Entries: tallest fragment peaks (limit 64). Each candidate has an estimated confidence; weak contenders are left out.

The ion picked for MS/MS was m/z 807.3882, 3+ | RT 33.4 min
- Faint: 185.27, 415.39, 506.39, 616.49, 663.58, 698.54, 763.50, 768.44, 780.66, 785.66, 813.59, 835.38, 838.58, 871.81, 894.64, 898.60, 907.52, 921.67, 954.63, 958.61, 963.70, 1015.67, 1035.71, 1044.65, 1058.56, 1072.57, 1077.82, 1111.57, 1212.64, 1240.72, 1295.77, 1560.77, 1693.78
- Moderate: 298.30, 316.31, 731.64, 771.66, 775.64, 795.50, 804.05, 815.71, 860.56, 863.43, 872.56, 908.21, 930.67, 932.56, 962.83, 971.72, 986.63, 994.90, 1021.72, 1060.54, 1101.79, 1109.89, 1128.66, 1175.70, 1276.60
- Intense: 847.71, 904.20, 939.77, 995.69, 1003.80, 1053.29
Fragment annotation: 795.50 y(6); 932.56 y(7); 1060.54 y(8); 1175.70 y(9); 1276.60 y(10); 775.64 y(12)^2; 804.05 y(13)^2; 1693.78 y(14); 847.71 y(14)^2; 904.20 y(15)^2; 939.77 y(16)^2; 1003.80 y(17)^2; 1053.29 y(18)^2; 1109.89 y(19)^2; 316.31 b(3); 415.39 b(4); 958.61 b(10); 813.59 b(15)^2; 921.67 b(17)^2; 838.58 y(14)-H2O^2; 185.27 b(2)-H2O; 298.30 b(3)-H2O; 930.67 y(16)-H2O^2 or a(10)
Candidate: TTLVQALSGSWTDQHSEEM[+15.9949]KR
Certainty: 0.99
Alternatives: none in contention
Formula: C101H162N30O37S
Precursor error: -0.4 ppm
Intensity explained: 50%
Cleavages seen: 15 of 20
Precursor neutral mass: 2419.143 Da
Residues the ladder does not order: S16-E17, E18-R21

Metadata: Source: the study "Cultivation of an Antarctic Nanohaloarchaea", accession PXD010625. Recorded for this sample: run type: fraction series; organism: Candidatus Nanohaloarchaeum antarcticus with Halorubrum lacusprofundi (enrichment co-culture); material: cells (whole cell protein extract); extract: SDS-PAGE gel slice, in-gel trypsin digest; fraction: gel slice 52-95 kDa. The protease here was trypsin. MS/MS acquired on Orbitrap Fusion Lumos. Fragment tolerance: 0.5 m/z.